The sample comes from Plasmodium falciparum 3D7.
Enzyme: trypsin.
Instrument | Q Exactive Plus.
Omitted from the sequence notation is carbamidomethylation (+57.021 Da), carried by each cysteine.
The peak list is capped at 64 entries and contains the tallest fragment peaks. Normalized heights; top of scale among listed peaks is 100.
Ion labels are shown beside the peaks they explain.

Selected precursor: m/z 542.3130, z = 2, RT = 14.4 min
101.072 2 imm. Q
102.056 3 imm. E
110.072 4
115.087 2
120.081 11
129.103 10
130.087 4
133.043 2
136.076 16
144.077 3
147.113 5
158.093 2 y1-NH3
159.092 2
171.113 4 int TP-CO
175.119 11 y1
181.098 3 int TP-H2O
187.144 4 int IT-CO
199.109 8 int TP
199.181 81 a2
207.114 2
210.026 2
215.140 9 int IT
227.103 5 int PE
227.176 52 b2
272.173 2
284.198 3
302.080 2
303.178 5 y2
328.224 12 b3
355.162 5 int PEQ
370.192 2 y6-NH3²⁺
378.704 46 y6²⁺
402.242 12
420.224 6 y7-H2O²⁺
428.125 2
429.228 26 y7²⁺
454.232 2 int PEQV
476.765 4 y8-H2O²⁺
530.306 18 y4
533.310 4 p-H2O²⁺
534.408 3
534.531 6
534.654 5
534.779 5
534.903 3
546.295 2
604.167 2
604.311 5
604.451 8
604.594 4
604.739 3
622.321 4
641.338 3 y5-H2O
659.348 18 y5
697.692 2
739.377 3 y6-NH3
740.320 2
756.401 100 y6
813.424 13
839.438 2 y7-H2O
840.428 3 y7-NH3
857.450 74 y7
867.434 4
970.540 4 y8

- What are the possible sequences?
  LITPEQVQR (prob. 99%)

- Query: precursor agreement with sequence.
  The m/z calculates to 542.3115, so the error is +2.8 ppm.

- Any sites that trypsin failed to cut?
  The peptide contains none.

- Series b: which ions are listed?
  b2 and b3.